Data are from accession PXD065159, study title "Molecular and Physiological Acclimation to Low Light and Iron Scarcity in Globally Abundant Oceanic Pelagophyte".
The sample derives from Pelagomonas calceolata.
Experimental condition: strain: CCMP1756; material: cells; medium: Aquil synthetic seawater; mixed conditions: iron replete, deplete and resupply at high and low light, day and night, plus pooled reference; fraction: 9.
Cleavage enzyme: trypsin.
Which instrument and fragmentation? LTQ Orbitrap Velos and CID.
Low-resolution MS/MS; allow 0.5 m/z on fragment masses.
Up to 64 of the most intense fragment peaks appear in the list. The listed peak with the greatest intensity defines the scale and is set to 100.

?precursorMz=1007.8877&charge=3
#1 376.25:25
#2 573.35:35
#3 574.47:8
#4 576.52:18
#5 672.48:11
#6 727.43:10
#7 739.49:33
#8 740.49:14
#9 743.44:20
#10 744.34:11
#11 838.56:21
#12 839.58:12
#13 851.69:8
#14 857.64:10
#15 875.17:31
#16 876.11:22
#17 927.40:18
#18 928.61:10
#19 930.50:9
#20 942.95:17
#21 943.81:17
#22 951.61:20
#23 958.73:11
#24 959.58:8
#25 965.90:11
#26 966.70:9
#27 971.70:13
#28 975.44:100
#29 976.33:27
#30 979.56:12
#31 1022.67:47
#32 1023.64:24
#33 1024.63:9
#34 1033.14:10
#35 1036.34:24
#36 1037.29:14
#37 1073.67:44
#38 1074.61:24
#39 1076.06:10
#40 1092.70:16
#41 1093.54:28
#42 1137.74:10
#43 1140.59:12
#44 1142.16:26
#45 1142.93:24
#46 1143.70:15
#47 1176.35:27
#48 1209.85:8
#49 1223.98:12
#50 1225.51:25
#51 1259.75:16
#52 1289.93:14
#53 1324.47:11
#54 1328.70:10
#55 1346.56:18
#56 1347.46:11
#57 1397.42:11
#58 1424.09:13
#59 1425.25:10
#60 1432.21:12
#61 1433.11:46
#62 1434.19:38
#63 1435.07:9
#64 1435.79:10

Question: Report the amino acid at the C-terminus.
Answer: K = lysine.

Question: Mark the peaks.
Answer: 376.25 is y1 +K[TMT6plex] | 576.52 is y3 +AE | 739.49 is y4 +Y | 838.56 is y5 +V | 951.61 is y6 +L | 1022.67 is y7 +A | 1137.74 is y8 +D | 875.17 is y14^2 | 975.44 is y16^2 +AE | 1225.51 is y21^2 | 1289.93 is y22^2 +E | 1346.56 is y23^2 +I | 573.35 is b3 +[TMT6plex]-TIE | 672.48 is b4 +V | 743.44 is b5 +A | 857.64 is b6 +N | 958.73 is b7 +T | 1073.67 is b8 +D | 942.95 is b16^2 | 1036.34 is b18^2 +DA | 1092.70 is b19^2 +L | 1142.16 is b20^2 +V | 1223.98 is b21^2 +Y | 574.47 is b3 isotope | 740.49 is y4 isotope | 744.34 is b5 isotope | 959.58 is b7 isotope | 1023.64 is y7 isotope | 1074.61 is b8 isotope

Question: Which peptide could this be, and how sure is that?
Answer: [TMT6plex]-TIEVANTDAEGRLTLADALVYAEK[TMT6plex]
Match confidence: 0.99
Close rivals: none in contention

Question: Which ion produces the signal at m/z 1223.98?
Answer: m/z 1223.98: b21^2, the first 21 residues (TIEVANTDAEGRLTLADALVY), charge 2+.